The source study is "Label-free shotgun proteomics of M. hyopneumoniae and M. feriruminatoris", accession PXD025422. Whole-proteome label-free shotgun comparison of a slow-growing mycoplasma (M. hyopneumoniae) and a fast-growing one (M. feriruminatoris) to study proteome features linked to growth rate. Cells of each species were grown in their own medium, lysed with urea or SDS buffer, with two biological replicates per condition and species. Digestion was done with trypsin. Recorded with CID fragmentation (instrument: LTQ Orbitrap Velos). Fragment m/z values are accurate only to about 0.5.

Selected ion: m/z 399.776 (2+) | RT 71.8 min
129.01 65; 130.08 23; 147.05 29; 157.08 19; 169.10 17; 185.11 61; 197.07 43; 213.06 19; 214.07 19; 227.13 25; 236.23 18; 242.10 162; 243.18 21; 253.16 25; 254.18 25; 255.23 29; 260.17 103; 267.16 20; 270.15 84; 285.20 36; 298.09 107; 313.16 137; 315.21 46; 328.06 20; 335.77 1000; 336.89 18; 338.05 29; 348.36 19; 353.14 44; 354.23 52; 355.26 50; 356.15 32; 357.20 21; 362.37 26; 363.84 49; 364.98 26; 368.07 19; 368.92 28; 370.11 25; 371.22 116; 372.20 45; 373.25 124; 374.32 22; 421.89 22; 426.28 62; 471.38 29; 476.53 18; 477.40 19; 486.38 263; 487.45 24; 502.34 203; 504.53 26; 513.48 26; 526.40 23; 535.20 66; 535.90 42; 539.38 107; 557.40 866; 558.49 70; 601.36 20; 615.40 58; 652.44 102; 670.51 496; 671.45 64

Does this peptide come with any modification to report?
The answer is no.

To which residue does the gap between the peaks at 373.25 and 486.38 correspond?
It works out to 113.13, which fits leucine or isoleucine (L/I) (residue mass 113.08).

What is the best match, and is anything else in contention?
GAIAILLK (prob. 0.99)

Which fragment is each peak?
{"y1": 147.05, "b3": 242.10, "y2": 260.17, "a4": 285.20, "b4": 313.16, "y6(2+)": 335.77, "y7(2+)": 371.22, "y3": 373.25, "y3+i": 374.32, "b5": 426.28, "y4": 486.38, "y4+i": 487.45, "b6": 539.38, "y5": 557.40, "y5+i": 558.49, "b7": 652.44, "y6": 670.51, "y6+i": 671.45}

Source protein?
Ribose ABC transporter (rbsC, Q601Q5, Mesomycoplasma hyopneumoniae), residues 409 to 416.

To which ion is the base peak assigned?
m/z 335.77 is labelled y6(2+), which refers to the last 6 residues (IAILLK), charge 2+.

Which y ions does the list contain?
y1, y2, y3, y4, y5, y6 and y7.

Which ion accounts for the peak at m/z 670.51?
You are looking at y6 at m/z 670.51, which corresponds to the last 6 residues (IAILLK), charge 1+.